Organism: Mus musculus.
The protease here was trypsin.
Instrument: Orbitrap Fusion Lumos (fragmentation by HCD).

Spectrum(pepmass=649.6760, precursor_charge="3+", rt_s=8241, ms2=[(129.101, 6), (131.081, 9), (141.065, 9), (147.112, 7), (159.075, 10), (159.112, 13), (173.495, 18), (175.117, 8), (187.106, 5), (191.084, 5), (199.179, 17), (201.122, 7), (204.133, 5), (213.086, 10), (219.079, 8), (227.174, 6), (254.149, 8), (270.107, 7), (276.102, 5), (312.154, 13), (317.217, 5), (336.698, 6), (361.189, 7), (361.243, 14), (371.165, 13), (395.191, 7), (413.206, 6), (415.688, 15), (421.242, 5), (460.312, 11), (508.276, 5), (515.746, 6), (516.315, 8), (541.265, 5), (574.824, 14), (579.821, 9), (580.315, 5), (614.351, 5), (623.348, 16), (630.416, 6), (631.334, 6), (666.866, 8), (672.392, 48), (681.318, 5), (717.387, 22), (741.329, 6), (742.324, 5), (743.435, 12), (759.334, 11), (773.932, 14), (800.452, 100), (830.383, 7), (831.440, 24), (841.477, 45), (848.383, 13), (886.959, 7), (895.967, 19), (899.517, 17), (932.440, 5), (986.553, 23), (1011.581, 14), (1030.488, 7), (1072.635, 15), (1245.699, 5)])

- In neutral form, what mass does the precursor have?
  1946.006 Da, calculated as (m/z − 1.00728) × 3.

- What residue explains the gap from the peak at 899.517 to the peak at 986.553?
  The gap amounts to 87.036; the matching residue is serine (S) at residue mass 87.032.

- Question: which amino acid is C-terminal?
  Lysine (K)

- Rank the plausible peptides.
  MSGIDATTALSVGAPDVTLK
P(correct): 0.99

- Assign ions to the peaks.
  129.10 y1-H2O
147.11 y1
191.08 a2
219.08 b2
276.10 b3
312.15 int PDV
336.70 y6++
361.24 y3
413.21 int PDVT
460.31 y4
672.39 y6
743.44 y7
759.33 b8-H2O
800.45 y8
830.38 b9-H2O
848.38 b9
899.52 y9
986.55 y10
1030.49 b11-H2O
Probably co-isolated: GTEDITSPHGIPLDLLDR (3+), giving b2 159.08, y1 175.12, y4 516.32, y7 841.48, y9 1011.58, y11 1245.70